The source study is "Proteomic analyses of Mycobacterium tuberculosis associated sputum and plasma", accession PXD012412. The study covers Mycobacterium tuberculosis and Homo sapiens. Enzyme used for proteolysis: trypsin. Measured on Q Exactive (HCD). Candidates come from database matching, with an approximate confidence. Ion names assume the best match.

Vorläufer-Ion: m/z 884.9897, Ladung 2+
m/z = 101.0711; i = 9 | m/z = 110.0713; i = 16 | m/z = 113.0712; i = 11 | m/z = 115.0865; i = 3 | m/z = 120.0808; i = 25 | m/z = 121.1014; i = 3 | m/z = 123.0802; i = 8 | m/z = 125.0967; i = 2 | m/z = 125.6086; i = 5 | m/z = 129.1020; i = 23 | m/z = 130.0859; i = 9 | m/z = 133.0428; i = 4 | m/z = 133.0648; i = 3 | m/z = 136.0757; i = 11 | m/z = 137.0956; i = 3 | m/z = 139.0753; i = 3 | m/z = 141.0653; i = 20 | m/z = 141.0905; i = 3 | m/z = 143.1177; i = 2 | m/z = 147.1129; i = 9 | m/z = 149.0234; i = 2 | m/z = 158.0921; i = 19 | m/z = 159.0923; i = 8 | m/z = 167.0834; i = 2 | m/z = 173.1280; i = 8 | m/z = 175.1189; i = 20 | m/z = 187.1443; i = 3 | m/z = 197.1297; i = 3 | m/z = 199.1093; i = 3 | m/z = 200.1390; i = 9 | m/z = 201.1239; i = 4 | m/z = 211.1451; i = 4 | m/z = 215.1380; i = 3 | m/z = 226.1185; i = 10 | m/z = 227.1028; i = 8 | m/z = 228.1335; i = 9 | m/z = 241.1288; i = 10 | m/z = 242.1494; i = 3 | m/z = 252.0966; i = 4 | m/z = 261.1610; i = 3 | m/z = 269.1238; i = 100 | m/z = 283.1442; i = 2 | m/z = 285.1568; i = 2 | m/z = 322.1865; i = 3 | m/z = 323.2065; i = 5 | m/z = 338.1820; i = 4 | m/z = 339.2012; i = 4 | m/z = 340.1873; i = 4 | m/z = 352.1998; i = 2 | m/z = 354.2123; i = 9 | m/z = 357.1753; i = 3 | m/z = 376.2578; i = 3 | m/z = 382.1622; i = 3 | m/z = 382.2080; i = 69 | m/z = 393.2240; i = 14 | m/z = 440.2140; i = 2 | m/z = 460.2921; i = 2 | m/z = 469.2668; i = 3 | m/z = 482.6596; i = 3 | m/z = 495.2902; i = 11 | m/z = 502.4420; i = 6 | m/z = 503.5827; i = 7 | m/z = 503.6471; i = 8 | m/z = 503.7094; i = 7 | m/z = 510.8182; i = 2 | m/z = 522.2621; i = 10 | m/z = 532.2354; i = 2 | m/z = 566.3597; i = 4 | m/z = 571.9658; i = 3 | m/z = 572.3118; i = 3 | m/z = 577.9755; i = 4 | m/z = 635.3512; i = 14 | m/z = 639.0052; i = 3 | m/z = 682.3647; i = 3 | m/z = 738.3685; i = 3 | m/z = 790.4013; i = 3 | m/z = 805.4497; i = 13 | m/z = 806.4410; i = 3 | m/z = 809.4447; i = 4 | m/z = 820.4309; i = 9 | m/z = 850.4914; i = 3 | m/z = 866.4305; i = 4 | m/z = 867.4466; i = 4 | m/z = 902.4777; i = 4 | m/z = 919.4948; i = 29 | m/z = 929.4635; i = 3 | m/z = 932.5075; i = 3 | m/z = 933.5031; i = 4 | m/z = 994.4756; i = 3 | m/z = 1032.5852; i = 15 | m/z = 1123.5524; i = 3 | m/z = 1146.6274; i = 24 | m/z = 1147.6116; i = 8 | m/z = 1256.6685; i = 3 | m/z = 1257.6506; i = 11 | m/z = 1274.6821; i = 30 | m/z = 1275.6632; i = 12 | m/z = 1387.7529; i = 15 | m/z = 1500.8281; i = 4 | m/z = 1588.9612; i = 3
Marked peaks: immonium Q = 101.07, a_1 = 113.07, immonium F = 120.08, b_1 = 141.07, y_1-17 = 158.09, y_1 = 175.12, int. NI-28 = 200.14, int. NI = 228.13, a_2 = 241.13, int. QL = 242.15, b_2-17 = 252.10, b_2 = 269.12, int. ING = 285.16, y_2 = 322.19, a_3 = 354.21, b_3 = 382.21, y_3 = 393.22, b_4 = 495.29, y_4 = 522.26, y_5 = 635.35, y_7 = 805.45, y_14-17^2+ = 806.44, y_8-17 = 902.48, y_8 = 919.49, y_9 = 1032.59, y_10 = 1146.63, y_11-18 = 1256.67, y_11-17 = 1257.65, y_11 = 1274.68, y_12 = 1387.75, y_13 = 1500.83
Sequence: (+43.01)-PQLLQNINGIIEAFR (0.90)
Mods: carbamylation on the N-terminus
Monoisotopic mass: 1767.9632 Da
Share of listed intensity explained: 61%
Cleavages seen: 13 of 14
Source protein: Cornulin (CRNN, Q9UBG3)
Location: 2-16
Protein's organism: Homo sapiens
Residues whose order the peaks leave open: G9-I10